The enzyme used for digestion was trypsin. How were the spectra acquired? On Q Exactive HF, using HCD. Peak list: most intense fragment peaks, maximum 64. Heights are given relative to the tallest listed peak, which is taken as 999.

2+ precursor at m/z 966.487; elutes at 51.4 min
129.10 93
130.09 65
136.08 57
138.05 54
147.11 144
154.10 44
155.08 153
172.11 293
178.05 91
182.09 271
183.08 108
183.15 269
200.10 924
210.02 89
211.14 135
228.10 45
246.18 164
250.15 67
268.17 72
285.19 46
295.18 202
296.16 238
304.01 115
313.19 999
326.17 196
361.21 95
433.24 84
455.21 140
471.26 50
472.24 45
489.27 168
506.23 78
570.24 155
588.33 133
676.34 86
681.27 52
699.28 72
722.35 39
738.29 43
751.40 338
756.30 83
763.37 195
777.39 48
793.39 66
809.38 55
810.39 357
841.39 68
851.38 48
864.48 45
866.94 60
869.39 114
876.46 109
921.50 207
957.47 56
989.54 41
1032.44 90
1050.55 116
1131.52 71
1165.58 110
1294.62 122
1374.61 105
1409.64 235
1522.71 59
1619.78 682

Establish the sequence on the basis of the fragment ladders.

The neutral mass of the precursor (m/z 966.487, 2+) is 1930.959 Da.

y ladder (C-terminus first), start = water + proton (19.018):
y1 147.11: +128.09 = K
y2 246.18: +99.07 = V
y3 361.21: +115.03 = D
y4 489.27: +128.06 = Q
y5 588.33: +99.06 = V
y6 751.40: +163.07 = Y
y7 864.48: +113.08 = L/I
y8 921.50: +57.02 = G
y9 1050.55: +129.05 = E
y10 1165.58: +115.03 = possibly D
y11 1294.62: +129.04 = E
y12 1409.64: +115.02 = D
y13 1522.71: +113.07 = L/I
y14 1619.78: +97.07 = P
Mass difference, last y ion to MH+: 312.19 = possibly R + R

b ladder from the N-terminus, baseline proton = 1.007:
b2 200.10: +199.09 = a gap, perhaps A + Q
b3 313.19: +113.09 = L/I

Reading, N- to C-terminus: [gap 199.09]LPLDE[gap 115.03]EGLYVQDVK (unresolved stretches are given as masses). Read L as L or I.

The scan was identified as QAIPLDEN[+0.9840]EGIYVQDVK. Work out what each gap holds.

Gap 199.09 -> QA (199.096)
Gap 115.03 -> N[+0.9840] (115.027)
Calculated mass 1930.952 Da; observed 1930.959 Da.

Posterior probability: 99%
Marked peaks: 147.11 [y(1) +K] | 246.18 [y(2) +V] | 361.21 [y(3) +D] | 489.27 [y(4) +Q] | 588.33 [y(5) +V] | 751.40 [y(6) +Y] | 864.48 [y(7) +I] | 921.50 [y(8) +G] | 1050.55 [y(9) +E] | 1165.58 [y(10) +N[+0.9840]] | 1294.62 [y(11) +E] | 1409.64 [y(12) +D] | 1522.71 [y(13) +L] | 1619.78 [y(14) +P] | 810.39 [y(14)++] | 866.94 [y(15)++ +I] | 200.10 [b(2) +QA] | 313.19 [b(3) +I] | 129.10 [y(1)-H2O] | 130.09 [y(1)-NH3] | 471.26 [y(4)-H2O] | 472.24 [y(4)-NH3] | 182.09 [b(2)-H2O] | 183.08 [b(2)-NH3] | 295.18 [b(3)-H2O] | 296.16 [b(3)-NH3] | 172.11 [a(2)] | 285.19 [a(3)] | 957.47 [prec-H2O++] | 183.15 [internal IP-CO] | 211.14 [internal IP] | 326.17 [internal PLD] | 455.21 [internal PLDE] | 506.23 [internal YVQD] | 570.24 [internal PLDEN[+0.9840]] | 699.28 [internal PLDEN[+0.9840]E] | 136.08 [Imm-Y]